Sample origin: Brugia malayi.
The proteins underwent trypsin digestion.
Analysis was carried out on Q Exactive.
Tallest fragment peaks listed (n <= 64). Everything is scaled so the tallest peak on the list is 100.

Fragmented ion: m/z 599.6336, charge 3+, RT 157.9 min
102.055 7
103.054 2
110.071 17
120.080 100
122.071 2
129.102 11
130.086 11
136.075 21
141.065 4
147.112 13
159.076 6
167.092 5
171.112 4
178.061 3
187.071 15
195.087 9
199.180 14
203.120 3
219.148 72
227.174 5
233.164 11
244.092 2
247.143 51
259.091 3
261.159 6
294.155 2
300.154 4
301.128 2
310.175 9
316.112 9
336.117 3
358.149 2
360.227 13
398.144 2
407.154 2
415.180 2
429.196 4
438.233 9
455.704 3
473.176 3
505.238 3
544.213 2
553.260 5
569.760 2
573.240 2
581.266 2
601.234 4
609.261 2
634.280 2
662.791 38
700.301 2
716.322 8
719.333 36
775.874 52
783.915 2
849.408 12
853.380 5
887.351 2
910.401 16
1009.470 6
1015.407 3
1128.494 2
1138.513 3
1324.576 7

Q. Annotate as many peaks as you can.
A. 147.11 (y1 +K); 310.18 (y2 +Y); 438.23 (y4 +GA); 553.26 (y5 +D); 716.32 (y6 +Y); 853.38 (y7 +H); 910.40 (y8 +G); 455.70 (y8++); 1009.47 (y9 +V); 505.24 (y9++); 1138.51 (y10 +E); 569.76 (y10++); 634.28 (y11++ +E); 1324.58 (y12 +G); 662.79 (y12++); 719.33 (y13++ +L); 775.87 (y14++ +L); 849.41 (y15++ +F); 247.14 (b2 +VF); 360.23 (b3 +L); 129.10 (y1-H2O); 130.09 (y1-NH3); 219.15 (a2); 159.08 (int GE-CO); 167.09 (int GH-CO); 171.11 (int LG); 187.07 (int GE); 195.09 (int GH); 199.18 (int LL-CO); 227.17 (int LL); 233.16 (int FL-CO); 244.09 (int DGA); 259.09 (int EE); 261.16 (int FL); 294.16 (int VGH); 300.15 (int LGE); 301.13 (int HY); 316.11 (int GEE); 336.12 (int YDG); 358.15 (int GHY); 407.15 (int YDGA); 415.18 (int GEEV); 429.20 (int LGEE); 473.18 (int GHYD); 102.06 (imm. E); 110.07 (imm. H); 120.08 (imm. F); 136.08 (imm. Y)

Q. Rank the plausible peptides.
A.
1. VFLLGEEVGHYDGAYK (almost certain, 99%)

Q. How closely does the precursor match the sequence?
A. The deviation from the calculated m/z of 599.6333 is +0.5 ppm.

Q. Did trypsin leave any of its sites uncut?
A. There are none.

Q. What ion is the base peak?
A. m/z 120.080 is assigned as imm. F, that is, the immonium ion of phenylalanine.

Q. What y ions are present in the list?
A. y1, y2, y4, y5, y6, y7, y8, y9, y10, y11, y12, y13, y14 and y15.